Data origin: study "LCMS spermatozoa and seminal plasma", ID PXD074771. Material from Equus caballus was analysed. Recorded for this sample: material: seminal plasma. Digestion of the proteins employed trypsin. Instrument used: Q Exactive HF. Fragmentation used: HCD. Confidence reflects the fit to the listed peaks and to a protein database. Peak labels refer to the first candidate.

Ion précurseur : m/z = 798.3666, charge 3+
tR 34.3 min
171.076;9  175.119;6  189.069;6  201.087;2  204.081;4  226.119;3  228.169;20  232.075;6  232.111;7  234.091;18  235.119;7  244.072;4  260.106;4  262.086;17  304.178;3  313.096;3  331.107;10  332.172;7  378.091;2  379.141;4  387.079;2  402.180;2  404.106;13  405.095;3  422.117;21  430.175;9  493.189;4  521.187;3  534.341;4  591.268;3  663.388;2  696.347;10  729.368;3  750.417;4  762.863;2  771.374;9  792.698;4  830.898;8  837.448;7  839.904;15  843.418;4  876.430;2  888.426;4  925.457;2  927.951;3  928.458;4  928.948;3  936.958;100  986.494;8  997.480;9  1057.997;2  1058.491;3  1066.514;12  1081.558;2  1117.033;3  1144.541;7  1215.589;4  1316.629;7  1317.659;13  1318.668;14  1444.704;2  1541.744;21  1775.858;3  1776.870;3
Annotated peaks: 175.119 (y1 +R) | 534.341 (y4 +FVI) | 663.388 (y5 +E) | 750.417 (y6 +S) | 837.448 (y7 +S) | 997.480 (y8 +C(cam)) | 1144.541 (y9 +F) | 1215.589 (y10 +A) | 1316.629 (y11 +T) | 1444.704 (y12 +Q) | 1541.744 (y13 +P) | 771.374 (y13++) | 839.904 (y14++ +H) | 1775.858 (y15 +P) | 888.426 (y15++) | 936.958 (y16++ +P) | 986.494 (y17++ +V) | 1066.514 (y18++ +C(cam)) | 1117.033 (y19++ +T) | 262.086 (b2 +C(cam)T) | 422.117 (b3 +C(cam)) | 521.187 (b4 +V) | 762.863 (y13-NH3++) | 830.898 (y14-H2O++) | 927.951 (y16-H2O++) | 1057.997 (y18-NH3++) | 244.072 (b2-H2O) | 404.106 (b3-H2O) | 234.091 (a2) | 493.189 (a4) | 792.698 (precursor-NH3+++) | 226.119 (PQ internal) | 232.111 (C(cam)V-CO internal) | 235.119 (PH internal) | 260.106 (C(cam)V internal) | 332.172 (PPH internal) | 379.141 (AFC(cam) internal) | 928.458 (y16-H2O++ isotope) | 1058.491 (y18-NH3++ isotope) | 1776.870 (y15 isotope)
Peptide matches:
* C(cam)TC(cam)VPPHPQTAFC(cam)SSEFVIR (near certain)
Modifications: carbamidomethylation on C1, carbamidomethylation on C3 and carbamidomethylation on C13 | Calculated monoisotopic mass: 2392.0762 Da | Share of listed intensity explained: 73% | Protein: Metalloproteinase inhibitor 1 (TIMP1, O02722) | Protein's organism: Equus caballus | Observed mass: 2392.078 Da | Cleavage: one end was not made by the enzyme | Order not fixed by the main ion series: F17-I19